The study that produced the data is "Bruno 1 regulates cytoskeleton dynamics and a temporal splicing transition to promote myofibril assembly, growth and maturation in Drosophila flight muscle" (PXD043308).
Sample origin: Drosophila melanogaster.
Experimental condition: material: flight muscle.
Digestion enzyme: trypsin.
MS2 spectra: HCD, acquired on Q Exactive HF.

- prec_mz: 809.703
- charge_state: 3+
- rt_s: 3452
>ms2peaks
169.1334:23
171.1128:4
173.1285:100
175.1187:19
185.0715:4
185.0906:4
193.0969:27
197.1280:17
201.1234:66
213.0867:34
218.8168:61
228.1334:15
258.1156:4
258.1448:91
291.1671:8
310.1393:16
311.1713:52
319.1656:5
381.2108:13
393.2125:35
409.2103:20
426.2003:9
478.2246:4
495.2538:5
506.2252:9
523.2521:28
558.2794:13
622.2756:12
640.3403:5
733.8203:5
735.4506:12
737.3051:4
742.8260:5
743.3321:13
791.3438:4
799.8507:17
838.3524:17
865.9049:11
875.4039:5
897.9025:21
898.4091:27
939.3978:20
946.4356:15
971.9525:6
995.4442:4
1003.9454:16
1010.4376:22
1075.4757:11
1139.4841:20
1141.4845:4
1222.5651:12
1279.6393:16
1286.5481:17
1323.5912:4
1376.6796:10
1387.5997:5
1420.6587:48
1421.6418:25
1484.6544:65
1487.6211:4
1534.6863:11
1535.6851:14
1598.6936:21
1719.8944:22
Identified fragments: y1 at 175.1187, y4 at 622.2756, y5 at 737.3051, y6 at 838.3524, y7 at 939.3978, y8 at 1010.4376, y9 at 1139.4841, y10 at 1286.5481, y11 at 1387.5997, y12 at 1484.6544, y12^2 at 742.8260, y13 at 1598.6936, y13^2 at 799.8507, y15^2 at 897.9025, y17^2 at 1003.9454, b2 at 201.1234, b3 at 258.1448, y4-64 at 558.2794, y7-64 at 875.4039, y8-64 at 946.4356, y9-64 at 1075.4757, y11-64 at 1323.5912, y12-64 at 1420.6587, y12-18^2 at 733.8203, y13-64 at 1534.6863, y13-17^2 at 791.3438, y15-64^2 at 865.9049, y17-64^2 at 971.9525, y17-17^2 at 995.4442, a2 at 173.1285, int. PV-28 at 169.1334, int. LG at 171.1128, int. PD-28 at 185.0906, int. PV at 197.1280, int. PD at 213.0867, int. PDP at 310.1393, int. PVN at 311.1713, int. PDPV at 409.2103, int. DPVN at 426.2003, int. PDPVN at 523.2521, y15^2 M+1 at 898.4091, y13-64 M+1 at 1535.6851
Proposed sequence: SLGYPDPVNPTFEATTDM(ox)YHR
Confidence in the match: confident, 99%
PTMs: oxidation on M18
Elemental formula: C107H155N27O36S
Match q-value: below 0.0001
Organism: Drosophila melanogaster
Neutral mass: 2426.087 Da
Order taken from the database: S1-L2, P5-D6, P7-V8, M18-H20